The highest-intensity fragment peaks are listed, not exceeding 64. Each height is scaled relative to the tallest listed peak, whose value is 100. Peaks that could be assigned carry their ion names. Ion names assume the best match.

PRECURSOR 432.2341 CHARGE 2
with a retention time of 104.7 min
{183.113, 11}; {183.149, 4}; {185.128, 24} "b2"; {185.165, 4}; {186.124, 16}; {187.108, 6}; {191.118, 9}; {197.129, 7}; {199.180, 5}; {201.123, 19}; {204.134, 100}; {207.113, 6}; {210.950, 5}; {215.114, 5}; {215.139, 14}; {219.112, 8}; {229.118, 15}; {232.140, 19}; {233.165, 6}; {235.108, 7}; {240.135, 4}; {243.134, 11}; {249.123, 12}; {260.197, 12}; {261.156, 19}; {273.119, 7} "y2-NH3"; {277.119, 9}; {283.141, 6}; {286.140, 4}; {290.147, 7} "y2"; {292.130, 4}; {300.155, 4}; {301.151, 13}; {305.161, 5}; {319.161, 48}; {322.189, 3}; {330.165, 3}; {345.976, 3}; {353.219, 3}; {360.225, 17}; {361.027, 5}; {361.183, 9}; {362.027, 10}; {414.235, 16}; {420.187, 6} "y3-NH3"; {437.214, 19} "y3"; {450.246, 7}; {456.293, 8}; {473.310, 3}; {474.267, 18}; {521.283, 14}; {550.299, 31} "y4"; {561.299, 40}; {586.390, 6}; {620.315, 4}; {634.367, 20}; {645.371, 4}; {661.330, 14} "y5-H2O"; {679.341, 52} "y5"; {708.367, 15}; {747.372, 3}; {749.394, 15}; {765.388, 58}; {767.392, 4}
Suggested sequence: ALELFDR
Probability: 0.99
Monoisotopic mass: 862.4549 Da | Mass error: -1.4 ppm | Share of listed intensity explained: 18% | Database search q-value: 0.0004 | Source protein: Oxidoreductase, FAD-binding (CT0565, Q8KEW7) | Location: 273-279

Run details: The sample is from Chlorobaculum tepidum TLS. The sample: material: whole cell lysate; time: 40 hours post incubation. Peptides were generated by digestion with trypsin. Fragmentation type: HCD.